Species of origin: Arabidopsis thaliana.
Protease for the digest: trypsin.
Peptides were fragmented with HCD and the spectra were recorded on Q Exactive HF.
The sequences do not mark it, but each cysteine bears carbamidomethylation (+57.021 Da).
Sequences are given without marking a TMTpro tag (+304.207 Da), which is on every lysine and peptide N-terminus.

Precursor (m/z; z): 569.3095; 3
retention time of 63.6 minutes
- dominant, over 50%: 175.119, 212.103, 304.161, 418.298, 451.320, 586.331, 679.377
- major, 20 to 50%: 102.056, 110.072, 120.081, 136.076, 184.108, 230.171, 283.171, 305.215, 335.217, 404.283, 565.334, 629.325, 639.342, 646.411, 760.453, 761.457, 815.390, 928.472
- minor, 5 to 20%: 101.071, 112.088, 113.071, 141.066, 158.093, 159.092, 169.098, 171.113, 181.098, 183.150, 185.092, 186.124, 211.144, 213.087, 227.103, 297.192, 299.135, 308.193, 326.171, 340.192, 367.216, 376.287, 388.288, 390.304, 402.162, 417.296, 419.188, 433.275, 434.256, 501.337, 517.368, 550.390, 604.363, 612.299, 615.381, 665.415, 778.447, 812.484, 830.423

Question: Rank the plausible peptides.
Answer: IM(ox)NVLGEPIDER - secure

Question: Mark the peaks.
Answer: {"b(1)": 418.298, "y(2)": 304.161, "b(3)": 679.377, "y(1)": 175.119, "y(5)": 629.325, "b(2)": 565.334, "intact tag": 305.215, "y(7)": 815.390, "y(8)": 928.472, "imm(E)": 102.056, "a(1)": 390.304, "b(3)-CH4SO": 615.381, "internal PID": 326.171, "b(4)": 778.447, "y(3)": 419.188, "y(1)-NH3": 158.093, "b(2)-CH4SO": 501.337, "y(5)-NH3": 612.299, "imm(R-NH3)": 112.088, "y(3)-NH3": 402.162}

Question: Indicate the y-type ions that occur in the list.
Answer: y1, y2, y3, y5, y7 and y8.

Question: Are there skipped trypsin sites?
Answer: No site was missed.

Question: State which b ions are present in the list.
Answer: b1, b2, b3 and b4.

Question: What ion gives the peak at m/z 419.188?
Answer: Ion y(3) is the peak at m/z 419.188: the last 3 residues (DER), charge 1+.